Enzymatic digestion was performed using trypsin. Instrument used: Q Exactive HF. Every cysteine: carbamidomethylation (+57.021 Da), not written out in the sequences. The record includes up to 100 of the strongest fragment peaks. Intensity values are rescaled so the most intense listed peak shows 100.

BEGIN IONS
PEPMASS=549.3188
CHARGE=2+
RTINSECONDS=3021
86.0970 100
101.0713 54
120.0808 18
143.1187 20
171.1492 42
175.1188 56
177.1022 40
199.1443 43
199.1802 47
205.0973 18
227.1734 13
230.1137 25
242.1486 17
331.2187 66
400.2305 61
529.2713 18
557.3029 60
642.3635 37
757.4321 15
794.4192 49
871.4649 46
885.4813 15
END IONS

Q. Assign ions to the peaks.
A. 175.1188 y1 +R; 400.2305 y4 +PGA; 529.2713 y5 +E; 642.3635 y6 +I; 871.4649 y8 +TQ; 227.1734 b2 +LL; 199.1802 a2; 230.1137 internal TQ; 242.1486 internal QI; 86.0970 immonium L/I; 101.0713 immonium Q

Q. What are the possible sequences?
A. LLTQIEPGAR
Estimated confidence: very high

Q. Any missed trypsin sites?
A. Zero missed sites.

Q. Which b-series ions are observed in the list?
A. b2.